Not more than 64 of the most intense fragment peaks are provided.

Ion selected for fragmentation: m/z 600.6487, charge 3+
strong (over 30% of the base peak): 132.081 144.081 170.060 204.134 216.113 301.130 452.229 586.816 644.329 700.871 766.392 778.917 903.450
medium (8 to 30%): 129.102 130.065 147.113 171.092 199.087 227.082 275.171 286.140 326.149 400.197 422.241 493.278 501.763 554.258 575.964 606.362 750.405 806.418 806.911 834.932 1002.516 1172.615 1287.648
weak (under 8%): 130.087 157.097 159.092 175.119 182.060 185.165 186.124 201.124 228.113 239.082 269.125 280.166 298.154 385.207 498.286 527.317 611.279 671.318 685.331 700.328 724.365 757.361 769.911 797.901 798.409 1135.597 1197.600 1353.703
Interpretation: (+57.02)-WGVLDGLVHC(+57.02)LAFAGK 65%
Measured neutral mass: 1798.924 Da
Fragment matches:
216.113 → a1
778.917 → y15 2+
586.816 → y11 2+
700.871 → y13 2+
903.450 → y8
452.229 → y8 2+
644.329 → y12 2+
766.392 → y7
301.130 → b2
204.134 → y2
750.405 → y14 2+
129.102 → y1-H2O
275.171 → y3
1002.516 → y9
147.113 → y1
501.763 → y9 2+
422.241 → y4
606.362 → y6
493.278 → y5
1287.648 → y12
400.197 → b3
1172.615 → y11
286.140 → internal LDG
186.124 → y2-H2O
130.087 → y1-NH3
798.409 → b7
385.207 → internal GVLD
159.092 → immonium W
769.911 → y15-H2O 2+
157.097 → internal GV
685.331 → b6

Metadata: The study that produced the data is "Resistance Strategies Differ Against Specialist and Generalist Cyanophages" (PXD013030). Proteolytic enzyme: trypsin. Fragmentation was carried out by HCD, with Q Exactive as the instrument.